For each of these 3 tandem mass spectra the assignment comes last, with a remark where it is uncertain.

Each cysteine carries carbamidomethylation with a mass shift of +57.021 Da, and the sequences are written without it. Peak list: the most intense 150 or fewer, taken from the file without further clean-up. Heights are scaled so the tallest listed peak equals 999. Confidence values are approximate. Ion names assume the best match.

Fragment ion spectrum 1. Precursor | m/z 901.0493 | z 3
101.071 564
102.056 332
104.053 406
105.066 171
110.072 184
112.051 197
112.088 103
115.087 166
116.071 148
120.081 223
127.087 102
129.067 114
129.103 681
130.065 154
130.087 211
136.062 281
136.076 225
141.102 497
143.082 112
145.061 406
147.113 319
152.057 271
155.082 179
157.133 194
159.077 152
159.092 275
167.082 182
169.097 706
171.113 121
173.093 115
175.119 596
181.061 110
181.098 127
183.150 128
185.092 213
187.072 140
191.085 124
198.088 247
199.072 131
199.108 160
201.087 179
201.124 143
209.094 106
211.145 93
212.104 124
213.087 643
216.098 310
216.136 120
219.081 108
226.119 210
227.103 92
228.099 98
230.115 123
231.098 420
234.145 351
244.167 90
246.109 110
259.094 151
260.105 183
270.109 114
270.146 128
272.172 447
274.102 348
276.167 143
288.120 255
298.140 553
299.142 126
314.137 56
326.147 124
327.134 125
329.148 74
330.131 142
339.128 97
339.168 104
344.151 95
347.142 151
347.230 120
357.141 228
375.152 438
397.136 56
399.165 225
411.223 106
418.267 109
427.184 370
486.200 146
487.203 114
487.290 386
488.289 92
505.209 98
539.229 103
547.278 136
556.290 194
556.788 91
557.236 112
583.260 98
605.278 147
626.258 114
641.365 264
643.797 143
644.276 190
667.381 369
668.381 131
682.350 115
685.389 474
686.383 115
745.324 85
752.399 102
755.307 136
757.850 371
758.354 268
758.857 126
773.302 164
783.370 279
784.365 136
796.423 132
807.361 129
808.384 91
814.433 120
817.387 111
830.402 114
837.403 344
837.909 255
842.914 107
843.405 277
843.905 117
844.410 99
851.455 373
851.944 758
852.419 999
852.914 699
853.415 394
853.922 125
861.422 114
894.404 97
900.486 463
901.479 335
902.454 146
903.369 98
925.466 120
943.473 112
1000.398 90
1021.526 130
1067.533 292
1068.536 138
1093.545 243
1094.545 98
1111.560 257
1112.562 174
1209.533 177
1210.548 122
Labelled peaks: y1 +K 147.113 | y2 +S 234.145 | y3 +L 347.230 | y4 +A 418.267 | y7 +PTS[Phospho] 783.370 | y11 1209.533 | y11++ 605.278 | b2 +SG 145.061 | b3 +E 274.102 | b4 +T 375.152 | b7 +PDW 773.302 | y1-H2O 129.103 | y1-NH3 130.087 | y2-H2O 216.136 | y4-NH3++ 201.124 | y5-H3PO4 487.290 | y7-H3PO4 685.389 | y8-H3PO4 814.433 | y8-H2O 894.404 | y9-H3PO4 943.473 | y11-H3PO4 1111.560 | y11-H3PO4++ 556.290 | b4-H2O 357.141 | b7-H2O 755.307 | b10-H2O 1000.398 | a3 246.109 | int. GET-H2O 270.109 | int. GET 288.120 | int. PAE 298.140 | int. TPD 314.137 | int. AEE 330.131 | int. PDW 399.165 | int. PAEE 427.184 | int. PDWS 486.200 | int. PDWSA 557.236 | imm Q 101.071 | imm E 102.056 | imm M 104.053 | imm W 159.092 | int. PAE 13C 299.142 | y5-H3PO4 13C 488.289 | y11-H3PO4++ 13C 556.788 | y11-H3PO4 13C 1112.562
ID: SGETPDWSASMQSQPAEEPTS[Phospho]ALSK
ID confidence: fairly confident, 95%
Alternative assignments: SGETPDWSASMQSQPAEEPT[Phospho]SALSK (doubtful, 5%)
Mods: phosphorylation on S21
Cleavages seen: 10 of 24

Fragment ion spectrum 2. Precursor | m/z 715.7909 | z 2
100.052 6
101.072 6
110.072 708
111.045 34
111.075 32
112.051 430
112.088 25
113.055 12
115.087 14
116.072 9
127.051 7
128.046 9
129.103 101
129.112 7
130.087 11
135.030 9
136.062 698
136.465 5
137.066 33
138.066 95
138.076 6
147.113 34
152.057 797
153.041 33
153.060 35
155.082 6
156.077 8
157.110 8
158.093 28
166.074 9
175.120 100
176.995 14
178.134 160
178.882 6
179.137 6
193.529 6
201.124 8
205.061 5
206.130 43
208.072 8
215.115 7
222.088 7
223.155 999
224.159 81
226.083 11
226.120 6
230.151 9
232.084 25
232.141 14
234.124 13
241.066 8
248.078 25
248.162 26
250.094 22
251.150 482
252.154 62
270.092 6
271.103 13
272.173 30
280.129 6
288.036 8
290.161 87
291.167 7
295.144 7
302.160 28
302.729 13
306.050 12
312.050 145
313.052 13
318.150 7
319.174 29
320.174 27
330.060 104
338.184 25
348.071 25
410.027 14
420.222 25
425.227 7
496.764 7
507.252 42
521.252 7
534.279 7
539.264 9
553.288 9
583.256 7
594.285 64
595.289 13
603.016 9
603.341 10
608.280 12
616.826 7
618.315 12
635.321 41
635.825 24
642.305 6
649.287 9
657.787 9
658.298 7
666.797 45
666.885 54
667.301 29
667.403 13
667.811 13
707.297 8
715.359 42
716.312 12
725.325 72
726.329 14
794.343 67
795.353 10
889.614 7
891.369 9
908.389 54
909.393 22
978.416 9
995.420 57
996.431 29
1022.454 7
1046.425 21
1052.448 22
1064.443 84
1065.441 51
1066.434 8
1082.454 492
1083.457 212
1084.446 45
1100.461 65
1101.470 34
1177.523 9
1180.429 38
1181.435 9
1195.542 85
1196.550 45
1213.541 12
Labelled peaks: y1 +R 175.120 | y2 +G 232.141 | y3 +S 319.174 | y4 +T 420.222 | y5 +S 507.252 | y6 +S 594.285 | y7 +M 725.325 | y11 1180.429 | b2 +HI 251.150 | b3 +S 338.184 | b5 +SN 539.264 | y1-H2O 157.110 | y1-NH3 158.093 | y2-NH3 215.115 | y8-H3PO4 794.343 | y9-H3PO4 908.389 | y10-H3PO4 995.420 | y11-H3PO4 1082.454 | y12-H3PO4 1195.542 | b5-H2O 521.252 | b6-H3PO4 608.280 | a2 223.155 | precursor-H3PO4++ 666.797 | int. IS 201.124 | imm H 110.072 | imm R-NH3 112.088 | imm R 129.112 | imm H 13C 111.075 | a2 13C 224.159 | b2 13C 252.154 | y6 13C 595.289 | precursor-H3PO4++ 13C 667.301 | y7 13C 726.329 | y8-H3PO4 13C 795.353 | y9-H3PO4 13C 909.393 | y10-H3PO4 13C 996.431 | y11-H3PO4 13C 1083.457 | y11 13C 1181.435 | y12-H3PO4 13C 1196.550
ID: HISSNS[Phospho]MSSTSGR
ID confidence: fairly confident, 90%
Alternative assignments: HISS[Phospho]NSMSSTSGR (doubtful, 5%)
Mods: phosphorylation on S6
Cleavages seen: 10 of 12

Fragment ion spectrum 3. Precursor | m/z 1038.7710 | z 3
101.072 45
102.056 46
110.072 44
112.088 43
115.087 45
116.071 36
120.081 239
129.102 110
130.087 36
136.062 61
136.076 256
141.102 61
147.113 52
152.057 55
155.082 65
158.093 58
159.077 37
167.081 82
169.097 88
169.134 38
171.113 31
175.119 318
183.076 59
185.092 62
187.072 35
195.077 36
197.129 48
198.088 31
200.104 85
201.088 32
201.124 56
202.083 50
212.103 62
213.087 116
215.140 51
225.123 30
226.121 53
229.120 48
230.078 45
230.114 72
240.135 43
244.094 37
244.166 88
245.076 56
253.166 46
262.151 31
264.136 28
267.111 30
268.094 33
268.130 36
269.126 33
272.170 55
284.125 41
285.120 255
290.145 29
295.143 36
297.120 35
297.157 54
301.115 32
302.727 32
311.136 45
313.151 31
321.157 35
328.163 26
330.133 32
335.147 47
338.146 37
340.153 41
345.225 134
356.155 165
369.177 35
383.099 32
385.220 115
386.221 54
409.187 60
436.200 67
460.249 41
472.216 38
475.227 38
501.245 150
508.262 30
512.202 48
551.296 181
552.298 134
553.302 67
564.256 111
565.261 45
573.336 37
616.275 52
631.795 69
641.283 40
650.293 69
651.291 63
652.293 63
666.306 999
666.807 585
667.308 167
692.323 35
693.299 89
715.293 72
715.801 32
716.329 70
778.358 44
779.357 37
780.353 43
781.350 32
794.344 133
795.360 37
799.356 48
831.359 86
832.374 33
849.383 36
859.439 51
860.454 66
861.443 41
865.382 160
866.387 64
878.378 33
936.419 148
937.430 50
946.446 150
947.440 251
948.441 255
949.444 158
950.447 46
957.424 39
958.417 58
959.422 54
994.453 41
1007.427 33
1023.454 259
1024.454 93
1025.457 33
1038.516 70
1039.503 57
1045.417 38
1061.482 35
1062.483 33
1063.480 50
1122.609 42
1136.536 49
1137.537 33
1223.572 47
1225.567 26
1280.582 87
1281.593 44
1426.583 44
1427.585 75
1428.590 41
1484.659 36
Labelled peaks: y1 +R 175.119 | y2 +C 335.147 | y3 +T 436.200 | y4 +Q 564.256 | y5 +E 693.299 | y6 +T 794.344 | y7 +A 865.382 | y8 +A 936.419 | y9 +S 1023.454 | y10 +L 1136.536 | y11 +S 1223.572 | y12 +G 1280.582 | b2 +SN 202.083 | y1-NH3 158.093 | y5-H2O++ 338.146 | y12-H2O++ 631.795 | b3-H2O 285.120 | b4-H2O 356.155 | b7-H2O 641.283 | b9-H3PO4 799.356 | int. SAA-H2O 212.103 | int. SAA 230.114 | int. AGPS 313.151 | imm Q 101.072 | imm E 102.056 | imm R-NH3 112.088 | imm F 120.081 | imm Y 136.076 | y4 13C 565.261 | y7 13C 866.387 | y8 13C 937.430 | y9 13C 1024.454 | y9 13C2 1025.457 | y10 13C 1137.537 | y12 13C 1281.593
ID: SNTAPSTS[Phospho]AGPSSANGYGFGSLSAATEQTCR
ID confidence: doubtful, 20%
Alternative assignments: SNT[Phospho]APSTSAGPSSANGYGFGSLSAATEQTCR (doubtful, 15%); SNTAPS[Phospho]TSAGPSSANGYGFGSLSAATEQTCR (doubtful, 15%); SNTAPSTSAGPSSANGY[Phospho]GFGSLSAATEQTCR (doubtful, 15%)

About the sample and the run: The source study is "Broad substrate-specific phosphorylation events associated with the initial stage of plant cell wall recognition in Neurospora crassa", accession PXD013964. Biological source: Neurospora crassa. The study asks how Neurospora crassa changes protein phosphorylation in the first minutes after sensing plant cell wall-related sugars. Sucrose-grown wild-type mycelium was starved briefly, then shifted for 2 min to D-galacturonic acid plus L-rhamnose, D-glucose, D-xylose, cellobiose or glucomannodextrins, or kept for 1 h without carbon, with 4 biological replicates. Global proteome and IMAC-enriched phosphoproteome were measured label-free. Cleaved with trypsin. Acquisition instrument: Q Exactive.